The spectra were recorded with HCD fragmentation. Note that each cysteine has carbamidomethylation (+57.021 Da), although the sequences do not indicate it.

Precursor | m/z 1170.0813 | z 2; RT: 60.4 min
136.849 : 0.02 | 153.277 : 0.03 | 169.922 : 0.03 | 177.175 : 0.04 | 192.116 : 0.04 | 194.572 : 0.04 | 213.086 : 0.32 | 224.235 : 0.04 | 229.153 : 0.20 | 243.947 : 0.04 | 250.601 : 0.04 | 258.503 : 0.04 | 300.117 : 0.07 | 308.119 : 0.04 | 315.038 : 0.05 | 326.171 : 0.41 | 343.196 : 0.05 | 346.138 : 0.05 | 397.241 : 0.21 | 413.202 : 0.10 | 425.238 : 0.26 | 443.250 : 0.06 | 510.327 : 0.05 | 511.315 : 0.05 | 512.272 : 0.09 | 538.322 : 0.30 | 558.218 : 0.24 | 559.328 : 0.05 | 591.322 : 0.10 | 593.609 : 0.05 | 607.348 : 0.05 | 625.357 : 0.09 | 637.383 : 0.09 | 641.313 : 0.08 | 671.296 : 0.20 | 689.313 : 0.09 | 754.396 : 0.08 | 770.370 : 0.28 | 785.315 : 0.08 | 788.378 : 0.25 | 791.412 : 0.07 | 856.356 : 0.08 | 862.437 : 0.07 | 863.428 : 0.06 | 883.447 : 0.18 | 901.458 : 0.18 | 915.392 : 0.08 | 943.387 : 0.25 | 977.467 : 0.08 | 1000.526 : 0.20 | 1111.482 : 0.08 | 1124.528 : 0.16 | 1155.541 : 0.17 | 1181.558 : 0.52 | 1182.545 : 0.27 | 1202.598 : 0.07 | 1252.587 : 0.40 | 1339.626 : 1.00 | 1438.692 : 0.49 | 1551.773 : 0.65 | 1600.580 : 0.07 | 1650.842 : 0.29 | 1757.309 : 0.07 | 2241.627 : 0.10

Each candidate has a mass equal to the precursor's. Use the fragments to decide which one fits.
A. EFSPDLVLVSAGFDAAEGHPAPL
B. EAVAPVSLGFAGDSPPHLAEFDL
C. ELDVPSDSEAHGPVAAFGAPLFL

Answer: A (EFSPDLVLVSAGFDAAEGHPAPL). For the b and y ions, the match counts are 17 for A, 0 for B and 2 for C.

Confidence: 0.99
Fragment matches:
y2 229.153
y4 397.241
y6 591.322
y8 791.412
y9 862.437
y10 977.467
y11 1124.528
y12 1181.558
y13 1252.587
y14 1339.626
y15 1438.692
y16 1551.773
y17 1650.842
b6 689.313
b7 788.378
b8 901.458
b9 1000.526
b3-H2O 346.138
b5-H2O 558.218
b6-H2O 671.296
b7-H2O 770.370
b8-H2O 883.447
PD internal 213.086
SPD internal 300.117
PDL internal 326.171
SPDL internal 413.202
PDLV internal 425.238
PDLVL internal 538.322